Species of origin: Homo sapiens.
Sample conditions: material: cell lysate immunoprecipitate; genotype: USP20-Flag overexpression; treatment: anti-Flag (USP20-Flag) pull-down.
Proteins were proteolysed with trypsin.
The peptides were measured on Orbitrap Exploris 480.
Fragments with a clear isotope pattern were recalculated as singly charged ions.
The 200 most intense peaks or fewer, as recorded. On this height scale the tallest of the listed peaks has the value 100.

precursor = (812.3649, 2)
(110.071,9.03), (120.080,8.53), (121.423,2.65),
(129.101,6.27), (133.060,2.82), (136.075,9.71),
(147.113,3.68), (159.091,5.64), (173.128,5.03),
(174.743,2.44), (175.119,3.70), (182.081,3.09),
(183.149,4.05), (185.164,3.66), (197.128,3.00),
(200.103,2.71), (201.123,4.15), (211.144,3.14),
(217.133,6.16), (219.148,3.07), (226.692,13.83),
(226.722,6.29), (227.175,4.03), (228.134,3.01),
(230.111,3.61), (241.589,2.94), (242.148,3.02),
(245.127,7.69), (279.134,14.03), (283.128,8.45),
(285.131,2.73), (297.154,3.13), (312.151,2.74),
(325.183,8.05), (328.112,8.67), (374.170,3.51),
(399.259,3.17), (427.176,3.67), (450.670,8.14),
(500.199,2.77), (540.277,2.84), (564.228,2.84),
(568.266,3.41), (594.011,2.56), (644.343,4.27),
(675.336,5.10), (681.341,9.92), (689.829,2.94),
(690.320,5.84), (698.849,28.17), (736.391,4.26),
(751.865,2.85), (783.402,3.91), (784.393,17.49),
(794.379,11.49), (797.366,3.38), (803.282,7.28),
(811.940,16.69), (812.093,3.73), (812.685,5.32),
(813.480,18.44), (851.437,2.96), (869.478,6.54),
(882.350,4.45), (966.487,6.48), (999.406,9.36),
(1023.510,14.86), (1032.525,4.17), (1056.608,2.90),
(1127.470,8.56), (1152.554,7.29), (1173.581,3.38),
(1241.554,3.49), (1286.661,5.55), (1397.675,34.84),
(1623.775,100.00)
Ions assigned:
136.075  imm(Y)
999.406  b9
328.112  b3
1127.470  b10
283.128  y2
803.282  b7
427.176  b4
182.081  y1
Candidate peptides: {"DPDVC(+57.02)TDPVQLTTY": "90%"}
Elemental formula: C69H106N16O27S
Explained intensity: 10%
Backbone bonds with an ion: 7 of 13
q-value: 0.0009
Protein: Large ribosomal subunit protein mL54 (MRPL54, Q6P161)
Residues: 58-71
Neutral mass: 1622.715 Da
Specificity: one end was not made by the enzyme
Order taken from the database: D1-D3, C5-D7, P8-V9, L11-T12